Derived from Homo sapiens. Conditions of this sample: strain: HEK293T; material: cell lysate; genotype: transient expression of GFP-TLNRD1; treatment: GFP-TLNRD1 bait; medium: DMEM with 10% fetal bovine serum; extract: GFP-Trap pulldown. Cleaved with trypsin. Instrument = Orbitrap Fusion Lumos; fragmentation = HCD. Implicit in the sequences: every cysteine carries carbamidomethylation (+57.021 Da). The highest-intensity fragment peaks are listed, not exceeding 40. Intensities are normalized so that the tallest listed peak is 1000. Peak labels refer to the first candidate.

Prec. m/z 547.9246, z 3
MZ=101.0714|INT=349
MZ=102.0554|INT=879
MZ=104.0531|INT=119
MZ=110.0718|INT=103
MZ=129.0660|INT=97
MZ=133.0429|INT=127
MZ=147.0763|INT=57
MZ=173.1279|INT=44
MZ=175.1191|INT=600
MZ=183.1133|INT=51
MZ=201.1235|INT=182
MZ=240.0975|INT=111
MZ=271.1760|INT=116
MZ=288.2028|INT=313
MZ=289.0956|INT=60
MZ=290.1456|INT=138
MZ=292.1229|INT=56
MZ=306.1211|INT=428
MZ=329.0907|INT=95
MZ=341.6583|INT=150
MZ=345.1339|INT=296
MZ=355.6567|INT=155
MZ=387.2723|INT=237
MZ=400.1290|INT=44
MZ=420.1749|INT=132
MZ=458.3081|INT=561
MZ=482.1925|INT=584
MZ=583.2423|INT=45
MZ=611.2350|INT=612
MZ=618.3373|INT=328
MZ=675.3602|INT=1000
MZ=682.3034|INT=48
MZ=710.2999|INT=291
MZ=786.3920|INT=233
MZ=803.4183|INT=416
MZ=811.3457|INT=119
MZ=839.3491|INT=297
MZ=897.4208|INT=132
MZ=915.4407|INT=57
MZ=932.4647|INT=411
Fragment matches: y1+ +R (175.1191), y2+ +L (288.2028), y3+ +V (387.2723), y4+ +A (458.3081), y5+ +C (618.3373), y6+ +G (675.3602), y7+ +Q (803.4183), y8+ +E (932.4647), b2+ +[Formyl]-CR (345.1339), b3+ +H (482.1925), b4+ +E (611.2350), b4++ (306.1211), b5+ +V (710.2999), b5++ (355.6567), b6+ +E (839.3491), b6++ (420.1749), y2-NH3+ (271.1760), y7-NH3+ (786.3920), y8-NH3+ (915.4407), a4+ (583.2423), a5+ (682.3034), a6+ (811.3457), internal GCA (289.0956), imm. Q (101.0714), imm. E (102.0554), imm. H (110.0718), imm. C(cam) (133.0429)
Putative IDs:
1. [Formyl]-CRHEVEQGCAVLR | fairly confident, 90%
PTMs: formylation on the N-terminus | Chemical formula: C65H108N24O22S2 | Calculated monoisotopic mass: 1640.7511 Da | Share of listed intensity explained: 87% | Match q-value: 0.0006 | Protein: Talin rod domain-containing protein 1 (TLNRD1, Q9H1K6)